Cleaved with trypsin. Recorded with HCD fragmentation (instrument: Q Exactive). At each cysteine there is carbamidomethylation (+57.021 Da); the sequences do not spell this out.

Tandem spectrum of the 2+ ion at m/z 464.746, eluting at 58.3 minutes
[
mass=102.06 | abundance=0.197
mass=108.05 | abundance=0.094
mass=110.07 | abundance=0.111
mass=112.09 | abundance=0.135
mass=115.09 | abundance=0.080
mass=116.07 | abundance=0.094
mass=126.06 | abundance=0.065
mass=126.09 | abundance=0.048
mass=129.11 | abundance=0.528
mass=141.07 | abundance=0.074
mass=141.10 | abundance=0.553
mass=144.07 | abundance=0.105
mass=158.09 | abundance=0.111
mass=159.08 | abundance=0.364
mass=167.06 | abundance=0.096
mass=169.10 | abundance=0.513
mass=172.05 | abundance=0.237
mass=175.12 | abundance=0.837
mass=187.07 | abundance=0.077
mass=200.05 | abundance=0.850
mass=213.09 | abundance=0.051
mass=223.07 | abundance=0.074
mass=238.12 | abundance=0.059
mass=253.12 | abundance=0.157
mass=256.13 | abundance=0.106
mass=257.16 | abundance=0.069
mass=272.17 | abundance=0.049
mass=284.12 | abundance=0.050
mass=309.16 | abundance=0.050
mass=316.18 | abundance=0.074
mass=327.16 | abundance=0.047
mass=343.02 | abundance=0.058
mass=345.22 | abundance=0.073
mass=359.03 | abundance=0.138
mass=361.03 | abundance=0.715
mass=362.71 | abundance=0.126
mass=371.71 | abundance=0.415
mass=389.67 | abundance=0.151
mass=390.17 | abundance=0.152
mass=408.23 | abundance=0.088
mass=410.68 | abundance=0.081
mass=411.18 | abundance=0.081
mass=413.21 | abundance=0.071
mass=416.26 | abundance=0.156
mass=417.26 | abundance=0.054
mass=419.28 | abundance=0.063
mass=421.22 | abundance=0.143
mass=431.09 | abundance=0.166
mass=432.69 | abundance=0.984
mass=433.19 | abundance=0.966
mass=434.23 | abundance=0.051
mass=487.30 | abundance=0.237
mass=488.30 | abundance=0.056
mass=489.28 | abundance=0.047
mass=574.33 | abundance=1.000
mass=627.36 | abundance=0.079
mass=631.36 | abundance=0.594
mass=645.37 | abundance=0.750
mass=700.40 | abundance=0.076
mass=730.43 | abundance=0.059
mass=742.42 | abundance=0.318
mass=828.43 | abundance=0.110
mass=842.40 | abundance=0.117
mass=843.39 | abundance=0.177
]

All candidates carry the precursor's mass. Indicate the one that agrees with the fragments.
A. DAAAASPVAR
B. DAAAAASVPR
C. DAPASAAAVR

C, namely DAPASAAAVR.

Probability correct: 0.99
Peak annotations: 175.12 -> y1, 345.22 -> y3, 416.26 -> y4, 487.30 -> y5, 574.33 -> y6, 645.37 -> y7, 742.42 -> y8, 371.71 -> y8^2, 187.07 -> b2, 284.12 -> b3, 158.09 -> y1-17, 257.16 -> y2-17, 627.36 -> y7-18, 362.71 -> y8-18^2, 159.08 -> a2, 256.13 -> a3, 327.16 -> APAS internal, 112.09 -> immonium R-17